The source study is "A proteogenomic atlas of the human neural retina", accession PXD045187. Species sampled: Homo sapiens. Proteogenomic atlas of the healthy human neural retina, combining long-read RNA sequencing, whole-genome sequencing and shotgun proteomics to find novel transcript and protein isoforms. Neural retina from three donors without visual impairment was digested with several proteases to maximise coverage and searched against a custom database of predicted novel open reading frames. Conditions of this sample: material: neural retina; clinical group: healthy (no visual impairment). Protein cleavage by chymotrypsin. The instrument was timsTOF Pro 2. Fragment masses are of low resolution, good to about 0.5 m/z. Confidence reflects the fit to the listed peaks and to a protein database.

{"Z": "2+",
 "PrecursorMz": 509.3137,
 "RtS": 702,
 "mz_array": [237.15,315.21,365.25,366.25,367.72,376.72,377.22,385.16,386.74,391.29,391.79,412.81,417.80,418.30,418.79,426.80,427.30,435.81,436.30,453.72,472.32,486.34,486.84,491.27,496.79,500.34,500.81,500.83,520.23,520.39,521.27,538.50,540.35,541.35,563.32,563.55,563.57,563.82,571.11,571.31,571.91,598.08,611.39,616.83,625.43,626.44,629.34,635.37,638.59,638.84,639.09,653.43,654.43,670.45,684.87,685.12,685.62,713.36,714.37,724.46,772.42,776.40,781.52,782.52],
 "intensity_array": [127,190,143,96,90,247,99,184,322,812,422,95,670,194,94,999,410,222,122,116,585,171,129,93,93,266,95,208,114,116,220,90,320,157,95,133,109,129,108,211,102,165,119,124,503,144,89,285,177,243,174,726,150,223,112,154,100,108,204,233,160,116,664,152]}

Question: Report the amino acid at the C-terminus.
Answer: F (phenylalanine).

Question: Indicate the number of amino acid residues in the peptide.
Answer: 9 residues in total.

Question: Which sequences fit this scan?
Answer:
* SARPKLKAF (0.99)

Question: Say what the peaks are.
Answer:
237.15 → y2
315.21 → b3
365.25 → y3
391.29 → b7^2
426.80 → b8^2
500.34 → p-18^2
540.35 → b5
635.37 → b6-18
653.43 → b6
654.43 → b6 iso1
781.52 → b7
782.52 → b7 iso1

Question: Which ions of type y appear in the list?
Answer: y2 and y3.

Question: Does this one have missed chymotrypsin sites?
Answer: missed=1; after L6.

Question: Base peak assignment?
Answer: Identity of m/z 426.80: b8^2 - the first 8 residues (SARPKLKA), charge 2+.

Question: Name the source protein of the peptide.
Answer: Glutathione S-transferase P (GSTP1, P09211), residues 185 to 193.